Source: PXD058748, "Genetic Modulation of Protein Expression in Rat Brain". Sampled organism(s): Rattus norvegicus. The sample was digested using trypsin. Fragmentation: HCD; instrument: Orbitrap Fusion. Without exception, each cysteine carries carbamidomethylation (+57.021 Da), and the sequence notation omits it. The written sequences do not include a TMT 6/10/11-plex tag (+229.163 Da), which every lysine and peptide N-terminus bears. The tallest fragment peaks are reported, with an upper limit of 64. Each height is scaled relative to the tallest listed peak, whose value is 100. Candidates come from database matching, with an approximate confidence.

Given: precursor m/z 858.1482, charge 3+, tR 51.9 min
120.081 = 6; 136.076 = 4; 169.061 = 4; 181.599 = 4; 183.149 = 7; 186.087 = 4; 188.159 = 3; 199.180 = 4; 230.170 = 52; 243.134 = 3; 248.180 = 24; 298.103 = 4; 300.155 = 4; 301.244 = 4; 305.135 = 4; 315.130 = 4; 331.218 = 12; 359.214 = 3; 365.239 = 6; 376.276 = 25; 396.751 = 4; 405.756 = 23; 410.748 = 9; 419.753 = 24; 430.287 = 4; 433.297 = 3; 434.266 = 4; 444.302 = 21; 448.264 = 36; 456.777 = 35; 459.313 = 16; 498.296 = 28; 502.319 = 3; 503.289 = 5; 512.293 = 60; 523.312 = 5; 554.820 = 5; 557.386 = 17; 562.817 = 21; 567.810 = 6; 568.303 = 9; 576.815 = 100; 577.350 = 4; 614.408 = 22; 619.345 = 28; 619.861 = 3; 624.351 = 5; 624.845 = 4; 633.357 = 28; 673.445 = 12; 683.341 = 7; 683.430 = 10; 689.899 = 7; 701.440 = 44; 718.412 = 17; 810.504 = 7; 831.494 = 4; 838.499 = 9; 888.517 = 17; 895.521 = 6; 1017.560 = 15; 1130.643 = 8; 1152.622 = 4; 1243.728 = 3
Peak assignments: 376.276 is y1+, 523.312 is y2+, 683.341 is y3+, 331.218 is b1+, 444.302 is b2+, 557.386 is b3+, 614.408 is b4+, 701.440 is b5+, 838.499 is b6+, 419.753 is b6++, 895.521 is b7+, 448.264 is b7++, 512.293 is b8++, 1152.622 is b9+, 576.815 is b9++, 633.357 is b10++, 689.899 is b11++, 459.313 is y2-CH4SO+, 619.345 is y3-CH4SO+, 718.412 is y4-CH4SO+, 831.494 is y5-CH4SO+, 888.517 is y6-CH4SO+, 1017.560 is y7-CH4SO+, 1130.643 is y8-CH4SO+, 1243.728 is y9-CH4SO+, 683.430 is b5-H2O+, 410.748 is b6-H2O++, 503.289 is b8-H2O++, 567.810 is b9-H2O++, 568.303 is b9-NH3++, 624.351 is b10-H2O++, 624.845 is b10-NH3++, 673.445 is a5+, 810.504 is a6+, 186.087 is int(GQ), 243.134 is int(EL), 300.155 is int(IEG), 315.130 is int(GQE), 230.170 is whole tag
What it could be:
#1 TLLGSHGQELLIEGLVCM(+15.99)K, firm, 99%
Elemental formula: C107[13C]8H196N26[15N]2O33S2; Theoretical neutral mass: 2571.4170 Da; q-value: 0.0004; Protein match: Neurobeachin (Nbea, A0A8I6AP41); Protein positions: 1902-1920; Protein's organism: Rattus norvegicus; Observed mass: 2571.423 Da